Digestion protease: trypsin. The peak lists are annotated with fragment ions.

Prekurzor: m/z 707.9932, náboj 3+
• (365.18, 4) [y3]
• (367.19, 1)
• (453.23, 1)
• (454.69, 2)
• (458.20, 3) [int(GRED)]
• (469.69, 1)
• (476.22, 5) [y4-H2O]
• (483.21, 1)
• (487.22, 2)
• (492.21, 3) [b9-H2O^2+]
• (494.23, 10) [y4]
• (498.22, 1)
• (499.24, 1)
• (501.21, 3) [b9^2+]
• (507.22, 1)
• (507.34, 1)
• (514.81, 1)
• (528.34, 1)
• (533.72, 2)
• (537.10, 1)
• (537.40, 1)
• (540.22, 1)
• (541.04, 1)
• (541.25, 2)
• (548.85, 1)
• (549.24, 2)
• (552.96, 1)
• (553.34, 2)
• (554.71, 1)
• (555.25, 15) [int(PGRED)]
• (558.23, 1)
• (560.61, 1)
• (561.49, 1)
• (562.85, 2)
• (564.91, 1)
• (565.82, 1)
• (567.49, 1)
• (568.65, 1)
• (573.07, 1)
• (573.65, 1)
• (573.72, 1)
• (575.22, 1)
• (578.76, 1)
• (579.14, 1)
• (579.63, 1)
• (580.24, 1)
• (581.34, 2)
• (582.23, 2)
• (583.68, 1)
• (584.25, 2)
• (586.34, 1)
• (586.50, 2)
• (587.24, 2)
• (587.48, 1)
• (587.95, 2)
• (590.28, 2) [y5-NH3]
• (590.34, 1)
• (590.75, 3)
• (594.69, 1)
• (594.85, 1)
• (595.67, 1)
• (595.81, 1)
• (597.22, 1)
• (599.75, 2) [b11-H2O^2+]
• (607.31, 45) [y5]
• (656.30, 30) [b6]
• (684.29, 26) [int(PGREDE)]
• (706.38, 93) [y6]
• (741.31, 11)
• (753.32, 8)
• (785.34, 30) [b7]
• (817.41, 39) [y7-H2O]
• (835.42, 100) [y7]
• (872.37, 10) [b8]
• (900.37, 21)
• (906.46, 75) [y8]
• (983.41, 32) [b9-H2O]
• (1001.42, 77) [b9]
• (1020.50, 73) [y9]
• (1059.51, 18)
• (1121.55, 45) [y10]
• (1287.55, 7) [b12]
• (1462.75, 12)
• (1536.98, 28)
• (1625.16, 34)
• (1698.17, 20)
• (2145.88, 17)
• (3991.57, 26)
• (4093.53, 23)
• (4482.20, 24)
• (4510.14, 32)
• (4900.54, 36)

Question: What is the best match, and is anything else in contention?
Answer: {"TPGREDESETNAEVIEMSK": "99%"}

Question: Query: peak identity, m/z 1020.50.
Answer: m/z 1020.50 is identified as y9, representing the last 9 residues (NAEVIEMSK), charge 1+.